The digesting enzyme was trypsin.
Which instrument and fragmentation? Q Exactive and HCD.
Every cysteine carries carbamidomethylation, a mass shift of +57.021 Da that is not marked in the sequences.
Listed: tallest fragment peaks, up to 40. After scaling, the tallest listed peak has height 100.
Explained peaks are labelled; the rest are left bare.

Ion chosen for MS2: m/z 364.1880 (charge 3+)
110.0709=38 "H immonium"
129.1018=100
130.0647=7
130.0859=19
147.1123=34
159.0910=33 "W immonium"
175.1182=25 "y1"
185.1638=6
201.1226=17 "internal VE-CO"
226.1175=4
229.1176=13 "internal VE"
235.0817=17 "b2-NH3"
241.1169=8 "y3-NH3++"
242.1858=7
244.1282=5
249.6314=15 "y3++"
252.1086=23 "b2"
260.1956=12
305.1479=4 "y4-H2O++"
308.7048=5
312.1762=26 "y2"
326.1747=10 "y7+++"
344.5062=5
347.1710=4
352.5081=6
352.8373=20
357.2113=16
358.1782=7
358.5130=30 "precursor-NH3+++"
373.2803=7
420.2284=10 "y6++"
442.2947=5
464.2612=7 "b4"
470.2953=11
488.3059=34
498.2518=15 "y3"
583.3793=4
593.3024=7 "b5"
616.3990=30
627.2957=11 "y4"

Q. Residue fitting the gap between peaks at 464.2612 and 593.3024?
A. They sit 129.0412 apart, and that matches glutamate (E) (residue mass 129.0426).

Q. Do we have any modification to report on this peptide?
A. No, there is none to report.

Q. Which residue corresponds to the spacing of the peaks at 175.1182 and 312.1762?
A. It works out to 137.0580, which fits histidine (H) (residue mass 137.0589).

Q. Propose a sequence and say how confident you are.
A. NHLVEWHR (near certain)